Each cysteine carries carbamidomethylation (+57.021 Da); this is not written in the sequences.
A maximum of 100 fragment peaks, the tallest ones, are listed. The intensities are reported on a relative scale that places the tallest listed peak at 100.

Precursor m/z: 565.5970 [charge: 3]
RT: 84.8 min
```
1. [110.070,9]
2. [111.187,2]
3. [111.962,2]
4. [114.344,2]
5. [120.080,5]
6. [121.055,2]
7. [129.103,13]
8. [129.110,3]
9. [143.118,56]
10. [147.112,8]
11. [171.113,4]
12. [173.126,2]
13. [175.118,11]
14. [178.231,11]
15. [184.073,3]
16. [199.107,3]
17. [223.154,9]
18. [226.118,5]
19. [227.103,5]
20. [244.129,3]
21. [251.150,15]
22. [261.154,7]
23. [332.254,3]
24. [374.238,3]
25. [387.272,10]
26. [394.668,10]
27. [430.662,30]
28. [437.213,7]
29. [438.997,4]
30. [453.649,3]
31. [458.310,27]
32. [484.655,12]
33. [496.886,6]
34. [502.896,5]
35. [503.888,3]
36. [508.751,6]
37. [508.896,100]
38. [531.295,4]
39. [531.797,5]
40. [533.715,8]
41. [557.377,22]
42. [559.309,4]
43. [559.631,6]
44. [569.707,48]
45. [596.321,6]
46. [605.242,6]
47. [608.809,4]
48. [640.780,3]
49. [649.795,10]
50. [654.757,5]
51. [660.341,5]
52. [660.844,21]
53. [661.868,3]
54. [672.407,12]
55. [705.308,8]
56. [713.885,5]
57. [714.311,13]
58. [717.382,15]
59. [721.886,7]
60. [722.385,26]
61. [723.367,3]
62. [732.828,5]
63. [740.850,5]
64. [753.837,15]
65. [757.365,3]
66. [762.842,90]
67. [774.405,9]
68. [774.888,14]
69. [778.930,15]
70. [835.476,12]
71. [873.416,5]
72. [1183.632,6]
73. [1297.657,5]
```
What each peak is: 175.118 = y_1, 387.272 = y_3, 458.310 = y_4, 557.377 = y_5, 672.407 = y_6, 835.476 = y_7, 649.795 = y_10²⁺, 714.311 = y_11²⁺, 762.842 = y_12²⁺, 508.896 = y_12³⁺, 171.113 = b_2, 640.780 = y_10-H2O²⁺, 705.308 = y_11-H2O²⁺, 753.837 = y_12-H2O²⁺, 143.118 = a_2, 120.080 = immonium F
ID: GIPEFYDYDVALVR, carrying a calcium ion in place of two protons (+37.947 Da) at an undetermined site (90%)
Neutral mass: 1693.769 Da

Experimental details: The proteins underwent trypsin digestion. Instrument: Orbitrap Fusion Lumos, HCD.